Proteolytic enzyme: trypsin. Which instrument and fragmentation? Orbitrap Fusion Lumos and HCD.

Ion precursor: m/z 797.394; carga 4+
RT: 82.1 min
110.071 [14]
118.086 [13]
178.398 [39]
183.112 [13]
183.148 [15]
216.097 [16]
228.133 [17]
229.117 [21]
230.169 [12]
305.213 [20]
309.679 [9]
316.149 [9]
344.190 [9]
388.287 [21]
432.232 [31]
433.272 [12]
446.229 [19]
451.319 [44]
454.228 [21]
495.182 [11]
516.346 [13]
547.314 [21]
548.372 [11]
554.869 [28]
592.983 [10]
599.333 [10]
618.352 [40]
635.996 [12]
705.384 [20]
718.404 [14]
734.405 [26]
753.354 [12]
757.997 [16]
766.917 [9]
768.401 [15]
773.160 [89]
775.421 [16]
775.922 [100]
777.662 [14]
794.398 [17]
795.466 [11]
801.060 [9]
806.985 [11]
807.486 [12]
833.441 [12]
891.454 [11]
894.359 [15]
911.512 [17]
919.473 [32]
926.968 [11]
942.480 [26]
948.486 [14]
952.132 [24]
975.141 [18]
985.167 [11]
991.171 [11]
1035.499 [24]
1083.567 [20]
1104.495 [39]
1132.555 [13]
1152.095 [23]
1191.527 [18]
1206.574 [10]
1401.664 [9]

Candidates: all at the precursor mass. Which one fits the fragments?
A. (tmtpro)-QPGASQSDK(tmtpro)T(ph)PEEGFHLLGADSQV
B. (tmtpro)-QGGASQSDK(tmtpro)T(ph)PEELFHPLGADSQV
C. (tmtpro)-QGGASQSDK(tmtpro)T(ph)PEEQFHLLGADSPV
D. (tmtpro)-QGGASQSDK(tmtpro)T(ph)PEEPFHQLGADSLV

The answer is B, (tmtpro)-QGGASQSDK(tmtpro)T(ph)PEELFHPLGADSQV. For the b and y ions, the match counts are 4 for A, 11 for B, 8 for C and 8 for D.

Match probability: 98%
Annotation: y1 (118.086), b1 (433.272), b3 (547.314), b4 (618.352), b5 (705.384), b6 (833.441), b8 (1035.499), b9++ (734.405), b15++ (1132.555), b16+++ (801.060), b21+++ (952.132), y2-H2O (228.133), y2-NH3 (229.117), y3-NH3 (316.149), b10-H3PO4++ (775.922), b15-H3PO4++ (1083.567), b16-H3PO4++ (1152.095), internal-GAS (216.097), internal-PLGAD (454.228), internal-PEELFH (753.354), H immonium (110.071), cleaved tag (305.213)